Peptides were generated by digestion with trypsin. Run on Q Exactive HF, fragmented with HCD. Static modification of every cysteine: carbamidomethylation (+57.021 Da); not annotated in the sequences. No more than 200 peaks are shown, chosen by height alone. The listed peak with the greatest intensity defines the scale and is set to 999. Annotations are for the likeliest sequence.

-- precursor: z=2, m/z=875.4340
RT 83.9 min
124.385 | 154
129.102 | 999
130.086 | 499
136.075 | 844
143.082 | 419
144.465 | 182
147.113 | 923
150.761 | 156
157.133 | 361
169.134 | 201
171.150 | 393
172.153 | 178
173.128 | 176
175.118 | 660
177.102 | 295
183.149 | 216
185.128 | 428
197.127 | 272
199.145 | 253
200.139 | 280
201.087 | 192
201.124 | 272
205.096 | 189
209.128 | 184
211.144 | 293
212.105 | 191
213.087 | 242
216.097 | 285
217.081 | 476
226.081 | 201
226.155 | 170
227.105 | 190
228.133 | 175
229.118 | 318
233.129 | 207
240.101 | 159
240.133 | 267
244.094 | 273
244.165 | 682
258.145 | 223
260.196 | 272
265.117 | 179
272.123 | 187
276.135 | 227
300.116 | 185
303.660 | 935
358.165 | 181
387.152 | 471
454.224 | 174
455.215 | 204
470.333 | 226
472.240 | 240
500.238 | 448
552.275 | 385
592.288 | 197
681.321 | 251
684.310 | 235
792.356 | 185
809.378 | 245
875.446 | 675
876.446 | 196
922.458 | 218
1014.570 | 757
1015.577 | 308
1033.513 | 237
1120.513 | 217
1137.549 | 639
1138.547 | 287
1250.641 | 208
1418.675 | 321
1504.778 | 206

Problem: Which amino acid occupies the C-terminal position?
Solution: Lysine (K).

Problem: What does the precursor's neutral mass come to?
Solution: Mass (neutral) 1748.853 Da, computed as (m/z − 1.00728) × 2.

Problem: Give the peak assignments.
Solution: y1 at 147.113 | y4 at 552.275 | y5 at 681.321 | y6 at 809.378 | y7 at 922.458 | y9 at 1137.549 | y10 at 1250.641 | b2 at 143.082 | b3 at 272.123 | b4 at 387.152 | b5 at 500.238 | y1-H2O at 129.102 | y1-NH3 at 130.086 | y2-NH3 at 258.145 | y6-NH3 at 792.356 | y9-NH3 at 1120.513 | a5 at 472.240 | immonium Y at 136.075 | y9 13C at 1138.547

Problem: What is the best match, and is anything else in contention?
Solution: AAEDLLSQIQENYQK, probability 99%

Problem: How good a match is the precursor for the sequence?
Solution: The computed m/z is 875.4363; the error is therefore -2.7 ppm.

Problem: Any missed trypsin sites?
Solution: Count: 0.